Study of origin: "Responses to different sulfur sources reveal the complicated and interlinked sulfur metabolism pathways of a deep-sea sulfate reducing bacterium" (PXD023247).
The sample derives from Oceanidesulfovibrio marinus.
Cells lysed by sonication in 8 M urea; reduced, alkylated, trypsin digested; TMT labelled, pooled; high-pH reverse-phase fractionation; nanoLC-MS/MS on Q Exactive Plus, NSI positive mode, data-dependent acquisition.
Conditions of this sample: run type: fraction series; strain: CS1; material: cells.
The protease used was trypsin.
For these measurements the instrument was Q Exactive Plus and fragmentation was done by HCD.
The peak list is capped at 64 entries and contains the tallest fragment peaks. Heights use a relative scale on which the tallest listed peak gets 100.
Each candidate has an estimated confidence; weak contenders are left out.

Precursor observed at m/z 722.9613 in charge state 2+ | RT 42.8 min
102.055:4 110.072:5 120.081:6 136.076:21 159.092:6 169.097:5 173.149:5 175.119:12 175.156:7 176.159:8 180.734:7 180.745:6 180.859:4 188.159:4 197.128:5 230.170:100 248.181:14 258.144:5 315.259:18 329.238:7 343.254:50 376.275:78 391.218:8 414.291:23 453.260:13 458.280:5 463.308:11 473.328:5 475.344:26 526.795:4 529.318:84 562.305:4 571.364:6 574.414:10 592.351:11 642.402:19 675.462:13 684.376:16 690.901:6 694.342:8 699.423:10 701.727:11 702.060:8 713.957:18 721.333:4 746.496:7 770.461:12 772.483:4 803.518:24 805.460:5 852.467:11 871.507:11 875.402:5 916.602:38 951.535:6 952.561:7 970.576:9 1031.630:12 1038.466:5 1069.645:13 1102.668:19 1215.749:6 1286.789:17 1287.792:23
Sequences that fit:
#1 [TMT6plex]-LADLGATVVK[TMT6plex], probability 99%
PTMs: a TMT 6/10/11-plex tag on the N-terminus and a TMT 6/10/11-plex tag on K10 | Monoisotopic mass: 1443.9067 Da | Error: +1.0 ppm | Share of listed intensity explained: 64% | Bonds covered: 9 of 9 | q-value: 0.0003 | Protein match: CoA transferase (DQK91_08025, A0A6P1ZKA2) | Neutral mass: 1443.908 Da | Order not shown by the fragments: none
Peaks accounted for: [(230.170, "intact tag"), (315.259, "a1"), (343.254, "b1"), (376.275, "y1"), (414.291, "b2"), (475.344, "y2"), (529.318, "b3"), (574.414, "y3"), (642.402, "b4"), (675.462, "y4"), (699.423, "b5"), (713.957, "precursor-H2O++"), (746.496, "y5"), (770.461, "b6"), (803.518, "y6"), (871.507, "b7"), (916.602, "y7"), (952.561, "b8-H2O"), (970.576, "b8"), (1031.630, "y8"), (1069.645, "b9"), (1102.668, "y9")]